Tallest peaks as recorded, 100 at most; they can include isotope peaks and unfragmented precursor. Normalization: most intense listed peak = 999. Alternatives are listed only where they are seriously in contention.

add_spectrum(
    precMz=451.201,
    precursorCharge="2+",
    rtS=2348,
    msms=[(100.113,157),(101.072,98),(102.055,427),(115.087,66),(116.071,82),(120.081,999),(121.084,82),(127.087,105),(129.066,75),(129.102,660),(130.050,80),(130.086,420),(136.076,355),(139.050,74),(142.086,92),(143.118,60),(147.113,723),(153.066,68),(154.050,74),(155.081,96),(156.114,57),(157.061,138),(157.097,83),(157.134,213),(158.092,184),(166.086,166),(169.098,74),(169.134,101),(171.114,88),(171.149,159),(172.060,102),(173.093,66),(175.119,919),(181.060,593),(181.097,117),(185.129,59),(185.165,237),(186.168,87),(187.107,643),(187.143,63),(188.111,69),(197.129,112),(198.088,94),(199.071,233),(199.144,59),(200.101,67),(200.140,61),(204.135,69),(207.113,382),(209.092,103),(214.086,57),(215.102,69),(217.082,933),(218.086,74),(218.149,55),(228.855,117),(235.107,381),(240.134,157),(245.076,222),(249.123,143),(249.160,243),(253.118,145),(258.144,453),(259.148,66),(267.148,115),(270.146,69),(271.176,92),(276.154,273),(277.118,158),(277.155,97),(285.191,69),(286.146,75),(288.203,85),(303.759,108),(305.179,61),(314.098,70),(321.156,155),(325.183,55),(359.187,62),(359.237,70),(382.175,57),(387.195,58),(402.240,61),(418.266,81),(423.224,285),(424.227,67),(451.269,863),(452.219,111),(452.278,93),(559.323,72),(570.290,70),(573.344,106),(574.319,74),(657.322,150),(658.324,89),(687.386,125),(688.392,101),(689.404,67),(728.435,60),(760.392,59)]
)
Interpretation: DESFFEK - almost certain
Modifications: none
Formula: C41H56N8O15
Explained intensity: 35%
Bonds covered: 5 of 6
From protein: RH04289p (SdhC, Q8MYW1)
Position in protein: 40-46
Organism: Drosophila melanogaster
Residues the ladder does not order: D1-E2
Peak labels: 147.113 = y1; 276.154 = y2; 423.224 = y3; 570.290 = y4; 657.322 = y5; 245.076 = b2; 129.102 = y1-H2O; 130.086 = y1-NH3; 258.144 = y2-H2O; 314.098 = b3-H2O; 217.082 = a2; 382.175 = internal SFF; 102.055 = E immonium; 120.081 = F immonium; 121.084 = F immonium M+1; 218.086 = a2 M+1; 259.148 = y2-H2O M+1; 277.155 = y2 M+1; 424.227 = y3 M+1; 658.324 = y5 M+1

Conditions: Origin (species): Drosophila melanogaster. Sample details: extract: affinity pull-down. Proteolytic enzyme: trypsin. Recorded with HCD fragmentation (instrument: Q Exactive).